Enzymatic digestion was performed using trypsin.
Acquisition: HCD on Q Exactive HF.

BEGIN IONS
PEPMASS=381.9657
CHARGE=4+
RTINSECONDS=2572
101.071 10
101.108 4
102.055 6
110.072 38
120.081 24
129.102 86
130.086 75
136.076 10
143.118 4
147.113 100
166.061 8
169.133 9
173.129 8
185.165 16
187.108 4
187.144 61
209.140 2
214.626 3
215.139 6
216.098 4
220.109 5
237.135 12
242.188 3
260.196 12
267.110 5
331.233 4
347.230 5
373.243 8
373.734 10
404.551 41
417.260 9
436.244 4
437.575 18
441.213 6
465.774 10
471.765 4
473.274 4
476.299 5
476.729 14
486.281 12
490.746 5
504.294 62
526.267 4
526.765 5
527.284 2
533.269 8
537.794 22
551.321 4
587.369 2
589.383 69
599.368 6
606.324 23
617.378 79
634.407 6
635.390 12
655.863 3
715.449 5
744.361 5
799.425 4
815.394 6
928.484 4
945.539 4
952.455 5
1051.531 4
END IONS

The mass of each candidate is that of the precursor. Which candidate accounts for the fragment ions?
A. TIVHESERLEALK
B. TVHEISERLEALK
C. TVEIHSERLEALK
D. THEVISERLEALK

It is A, TIVHESERLEALK. Series b and y, matched ions: 11 for A, 5 for B, 5 for C and 5 for D.

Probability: 99%
Annotation: 101.108 = immonium K; 102.055 = immonium E; 110.072 = immonium H; 129.102 = y(1)-H2O; 130.086 = y(1)-NH3; 147.113 = y(1); 187.144 = a(2); 209.140 = internal VH-CO; 215.139 = b(2); 237.135 = internal VH; 242.188 = y(2)-H2O; 260.196 = y(2); 267.110 = internal HE; 331.233 = y(3); 404.551 = y(10)(3+); 437.575 = y(11)(3+); 473.274 = y(8)(2+); 537.794 = y(9)(2+); 606.324 = y(10)(2+); 655.863 = y(11)(2+); 945.539 = y(8)